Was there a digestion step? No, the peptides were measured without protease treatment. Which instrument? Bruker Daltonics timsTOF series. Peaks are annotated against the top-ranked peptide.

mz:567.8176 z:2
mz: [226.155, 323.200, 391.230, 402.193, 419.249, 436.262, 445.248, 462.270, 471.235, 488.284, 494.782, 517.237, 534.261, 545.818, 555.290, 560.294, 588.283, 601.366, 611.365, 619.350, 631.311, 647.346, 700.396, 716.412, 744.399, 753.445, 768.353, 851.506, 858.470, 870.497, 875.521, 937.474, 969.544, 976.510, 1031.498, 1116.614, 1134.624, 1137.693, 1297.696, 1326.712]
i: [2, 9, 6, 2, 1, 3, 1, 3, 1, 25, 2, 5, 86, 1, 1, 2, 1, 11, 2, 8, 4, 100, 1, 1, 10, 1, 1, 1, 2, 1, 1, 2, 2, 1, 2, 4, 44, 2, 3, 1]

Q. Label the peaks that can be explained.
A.
ion	m/z
y3+	391.230
y4+	488.284
y5+	601.366
b4+	534.261
b5+	647.346
b6+	744.399
b8+	969.544
b4-NH3+	517.237
a5+	619.350
a6+	716.412
precursor+	1134.624
internal PK	226.155
internal PPK	323.200

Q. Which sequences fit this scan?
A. RVYDIPPKF (confident, 99%)

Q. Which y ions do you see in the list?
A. y3, y4 and y5.